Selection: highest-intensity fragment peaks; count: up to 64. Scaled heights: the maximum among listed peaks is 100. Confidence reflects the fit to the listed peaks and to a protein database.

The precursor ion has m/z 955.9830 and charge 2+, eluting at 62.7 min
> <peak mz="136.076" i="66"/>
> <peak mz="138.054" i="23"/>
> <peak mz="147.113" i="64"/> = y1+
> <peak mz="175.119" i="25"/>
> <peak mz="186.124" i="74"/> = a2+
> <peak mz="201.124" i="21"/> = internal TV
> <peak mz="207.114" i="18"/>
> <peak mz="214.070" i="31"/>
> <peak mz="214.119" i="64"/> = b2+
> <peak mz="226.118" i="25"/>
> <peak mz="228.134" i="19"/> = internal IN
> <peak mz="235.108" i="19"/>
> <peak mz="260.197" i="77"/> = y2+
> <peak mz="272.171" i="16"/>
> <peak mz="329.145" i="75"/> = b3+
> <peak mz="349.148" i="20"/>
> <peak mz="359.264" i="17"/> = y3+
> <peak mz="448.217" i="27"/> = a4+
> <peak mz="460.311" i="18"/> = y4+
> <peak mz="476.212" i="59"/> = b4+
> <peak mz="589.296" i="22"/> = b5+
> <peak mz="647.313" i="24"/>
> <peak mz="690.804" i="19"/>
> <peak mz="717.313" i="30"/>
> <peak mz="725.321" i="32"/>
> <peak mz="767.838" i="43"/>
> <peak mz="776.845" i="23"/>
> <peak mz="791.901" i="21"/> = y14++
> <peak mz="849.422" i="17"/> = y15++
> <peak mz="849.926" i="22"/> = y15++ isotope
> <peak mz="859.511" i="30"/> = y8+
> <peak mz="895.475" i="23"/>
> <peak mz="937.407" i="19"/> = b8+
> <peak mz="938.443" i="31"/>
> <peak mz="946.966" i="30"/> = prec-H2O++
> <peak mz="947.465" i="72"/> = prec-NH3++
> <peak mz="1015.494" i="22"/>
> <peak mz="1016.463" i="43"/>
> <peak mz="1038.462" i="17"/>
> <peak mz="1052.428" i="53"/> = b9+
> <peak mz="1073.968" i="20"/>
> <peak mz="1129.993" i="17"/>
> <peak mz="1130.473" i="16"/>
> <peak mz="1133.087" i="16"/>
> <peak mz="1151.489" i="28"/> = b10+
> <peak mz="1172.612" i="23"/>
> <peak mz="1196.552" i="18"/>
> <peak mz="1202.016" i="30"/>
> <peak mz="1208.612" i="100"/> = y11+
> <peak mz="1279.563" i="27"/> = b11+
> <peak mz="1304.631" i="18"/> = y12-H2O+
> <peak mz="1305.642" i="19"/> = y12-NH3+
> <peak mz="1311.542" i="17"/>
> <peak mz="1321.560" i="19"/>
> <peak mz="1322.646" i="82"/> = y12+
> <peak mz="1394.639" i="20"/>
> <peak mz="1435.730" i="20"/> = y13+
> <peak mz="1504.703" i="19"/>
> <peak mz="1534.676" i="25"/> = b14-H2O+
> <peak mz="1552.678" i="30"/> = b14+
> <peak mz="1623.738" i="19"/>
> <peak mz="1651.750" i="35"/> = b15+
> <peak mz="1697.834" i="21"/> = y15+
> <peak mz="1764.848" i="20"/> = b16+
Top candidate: NVDFINPDDVQTATVLK with a sodium ion in place of a proton (+21.982 Da); the site is not settled (fairly confident)
Source protein: TonB-dependent receptor (V1I91_14010, A0ABU7IW86); Residues: 216-232; Measured neutral mass: 1909.951 Da

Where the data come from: The sample was taken from Maribacter sp. MAR_2009_72. Sample details: strain: MAR_2009_72 (DSM 29384); material: cells; medium: HaHa_100V with 0.3 g/L casamino acids; treatment: galactose; dose: 2 g/L; time: harvest at OD600 0.25. Protease: trypsin. The fragmentation method was HCD, and the measurements were made on Q Exactive HF.